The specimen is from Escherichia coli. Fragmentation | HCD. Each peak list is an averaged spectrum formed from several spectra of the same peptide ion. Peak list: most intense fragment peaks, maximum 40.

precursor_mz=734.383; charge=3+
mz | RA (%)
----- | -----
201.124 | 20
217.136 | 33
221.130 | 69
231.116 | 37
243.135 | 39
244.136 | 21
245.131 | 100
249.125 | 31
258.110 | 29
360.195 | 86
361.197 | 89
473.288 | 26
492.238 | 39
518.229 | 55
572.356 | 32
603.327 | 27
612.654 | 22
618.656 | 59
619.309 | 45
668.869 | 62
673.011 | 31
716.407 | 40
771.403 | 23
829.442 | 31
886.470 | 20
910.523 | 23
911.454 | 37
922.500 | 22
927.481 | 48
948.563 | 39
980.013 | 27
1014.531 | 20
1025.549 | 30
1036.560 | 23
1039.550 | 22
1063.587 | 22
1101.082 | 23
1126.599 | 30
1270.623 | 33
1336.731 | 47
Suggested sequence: EIDYKDIATLKNYITESGK (0.90)
PTMs: none; Chemical formula: C98H157N23O34; Monoisotopic mass: 2200.1263 Da; Residues the ladder does not order: Y4-L10, N12-K19
Peak annotations: 911.454 y8 | 1039.550 y9 | 922.500 y16++ | 980.013 y17++ | 1036.560 y18++ | 243.135 b2 | 1101.082 prec++